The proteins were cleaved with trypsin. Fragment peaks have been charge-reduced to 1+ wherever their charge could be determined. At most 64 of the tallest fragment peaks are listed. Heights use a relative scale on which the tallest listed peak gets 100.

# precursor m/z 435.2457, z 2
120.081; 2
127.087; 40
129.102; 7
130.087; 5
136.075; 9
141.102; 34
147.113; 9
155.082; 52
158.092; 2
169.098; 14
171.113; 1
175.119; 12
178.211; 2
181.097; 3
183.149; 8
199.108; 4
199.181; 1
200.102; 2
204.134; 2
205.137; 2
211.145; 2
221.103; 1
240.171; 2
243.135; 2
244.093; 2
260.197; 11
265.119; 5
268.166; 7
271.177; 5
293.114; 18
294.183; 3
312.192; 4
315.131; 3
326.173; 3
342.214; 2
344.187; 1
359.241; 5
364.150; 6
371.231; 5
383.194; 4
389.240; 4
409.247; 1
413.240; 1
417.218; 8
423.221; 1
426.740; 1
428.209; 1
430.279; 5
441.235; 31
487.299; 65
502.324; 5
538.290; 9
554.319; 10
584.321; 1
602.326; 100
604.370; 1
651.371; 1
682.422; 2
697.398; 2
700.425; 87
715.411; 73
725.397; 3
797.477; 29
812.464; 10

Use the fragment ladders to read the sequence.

Precursor m/z = 435.2457, charge = 2+, neutral mass = 868.477 Da.

With water plus a proton (19.018) as the starting point, the y ladder from the C-terminus reads:
y1 175.119: +156.101 = R
y3 359.241: +184.122 = possibly A + L/I
y4 430.279: +71.038 = A
y5 487.299: +57.020 = G
y6 602.326: +115.027 = D
y7 715.411: +113.085 = L/I
y8 812.464: +97.053 = P
The gap from the last y ion to the whole peptide (MH+) is 57.02, which corresponds to G

b ions: N-terminus first, starting mass one proton (1.007):
b2 155.082: +154.075 = possibly G + P
b3 268.166: +113.084 = L/I
b4 383.194: +115.028 = D

Combined: GPLDGA<184.122>R. These steps give only the mass of each gap. L stands for leucine or isoleucine, which have the same mass.

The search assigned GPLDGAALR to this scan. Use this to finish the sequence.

184.122: AL, 184.121 by calculation
Whole peptide: calculated 868.477 Da, measured 868.477.

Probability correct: 99%
Assignments: 127.087: a2, 155.082: b2, 158.092: y1-NH3, 175.119: y1, 183.149: internal-PL-CO, 200.102: internal-GAA, 211.145: internal-PL, 240.171: a3, 244.093: internal-DGA, 268.166: b3, 271.177: y2-NH3, 315.131: internal-DGAA, 326.173: internal-PLD, 342.214: y3-NH3, 359.241: y3, 383.194: b4, 430.279: y4, 487.299: y5, 584.321: y6-H2O, 602.326: y6, 697.398: y7-H2O, 715.411: y7, 812.464: y8